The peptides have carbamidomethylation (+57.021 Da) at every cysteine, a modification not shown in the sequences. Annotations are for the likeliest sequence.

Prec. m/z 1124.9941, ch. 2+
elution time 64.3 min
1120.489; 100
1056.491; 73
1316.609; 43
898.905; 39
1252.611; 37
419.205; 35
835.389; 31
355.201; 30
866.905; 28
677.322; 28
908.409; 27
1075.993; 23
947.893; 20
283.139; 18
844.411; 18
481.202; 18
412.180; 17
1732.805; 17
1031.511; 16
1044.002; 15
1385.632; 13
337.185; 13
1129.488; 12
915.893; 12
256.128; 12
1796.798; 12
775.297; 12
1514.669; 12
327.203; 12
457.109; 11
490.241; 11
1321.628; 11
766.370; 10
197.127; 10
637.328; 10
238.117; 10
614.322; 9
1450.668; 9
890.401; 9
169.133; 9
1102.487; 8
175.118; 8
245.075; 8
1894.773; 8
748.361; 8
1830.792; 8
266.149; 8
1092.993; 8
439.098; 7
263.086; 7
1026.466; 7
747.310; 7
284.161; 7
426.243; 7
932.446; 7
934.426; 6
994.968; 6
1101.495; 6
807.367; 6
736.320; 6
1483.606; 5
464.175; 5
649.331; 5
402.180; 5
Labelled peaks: 169.133 (a2); 175.118 (y1); 197.127 (b2); 238.117 (internal PSA-H2O); 256.128 (internal PSA); 266.149 (b3-H2O); 283.139 (internal PGQ); 284.161 (b3); 337.185 (b4-H2O); 402.180 (y3-NH3); 412.180 (internal PGQE); 419.205 (y3); 426.243 (y4-CH4SO); 490.241 (y4); 614.322 (y6-CH4SO); 637.328 (b7); 748.361 (b8-H2O); 766.370 (b8); 807.367 (y7); 835.389 (b9-H3PO4); 844.411 (y8-CH4SO); 890.401 (y8-H2O); 898.905 (y17-H3PO4^2); 908.409 (y8); 915.893 (y17-CH4SO^2); 932.446 (b10-H3PO4); 934.426 (y18-H3PO4^2); 947.893 (y17^2); 1026.466 (y20-H3PO4^2); 1031.511 (b11-H3PO4); 1056.491 (y10-CH4SO); 1075.993 (parent-H3PO4^2); 1092.993 (parent-CH4SO^2); 1101.495 (a11); 1102.487 (y10-H2O); 1120.489 (y10); 1129.488 (b11); 1252.611 (y12-CH4SO); 1316.609 (y12); 1385.632 (y13-H3PO4); 1483.606 (y13); 1514.669 (y14-H3PO4); 1732.805 (b18-H3PO4); 1796.798 (y17-H3PO4); 1830.792 (y17-CH4SO); 1894.773 (y17)
Sequence: VPSAPGQES[+79.9663]PVPDTESTAPM[+15.9949]R [secure]
Chemical formula: C90H146N25O38PS | Precursor error: +0.8 ppm | Backbone bonds with an ion: 12 of 20 | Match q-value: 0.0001

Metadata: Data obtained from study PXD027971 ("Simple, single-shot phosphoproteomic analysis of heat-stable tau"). The study covers Macaca mulatta and Rattus norvegicus. The peptides result from digestion with trypsin. Instrument of acquisition: Q Exactive.